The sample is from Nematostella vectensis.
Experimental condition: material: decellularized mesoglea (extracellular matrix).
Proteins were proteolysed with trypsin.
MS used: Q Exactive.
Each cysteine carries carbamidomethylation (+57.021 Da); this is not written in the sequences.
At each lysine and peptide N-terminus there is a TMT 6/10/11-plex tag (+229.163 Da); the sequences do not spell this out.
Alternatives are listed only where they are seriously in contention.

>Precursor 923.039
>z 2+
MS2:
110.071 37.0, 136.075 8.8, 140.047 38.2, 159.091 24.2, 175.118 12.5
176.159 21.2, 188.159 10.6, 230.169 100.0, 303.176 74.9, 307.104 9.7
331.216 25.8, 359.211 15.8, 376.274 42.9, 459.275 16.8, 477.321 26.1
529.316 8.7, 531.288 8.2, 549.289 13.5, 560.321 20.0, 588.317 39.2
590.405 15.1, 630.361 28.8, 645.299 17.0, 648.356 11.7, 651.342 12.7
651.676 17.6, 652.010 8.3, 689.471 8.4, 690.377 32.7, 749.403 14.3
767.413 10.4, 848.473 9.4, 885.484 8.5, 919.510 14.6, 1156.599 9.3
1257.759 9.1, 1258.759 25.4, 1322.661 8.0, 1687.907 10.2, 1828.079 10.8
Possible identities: {"TQEPETIQVITK": 0.99}
Mods: only the fixed ones
Chemical formula: C76[13C]8H143N17[15N]2O26
Calculated monoisotopic mass: 1844.0661 Da
Bond coverage: 7 of 11
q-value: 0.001
Organism: Nematostella vectensis
Measured neutral mass: 1844.063 Da
Fragment assignments: 230.17 tag ion | 331.22 b1 | 376.27 y1 | 459.28 b2 | 477.32 y2 | 560.32 a3 | 588.32 b3 | 590.41 y3 | 689.47 y4 | 1156.60 b8 | 1257.76 y9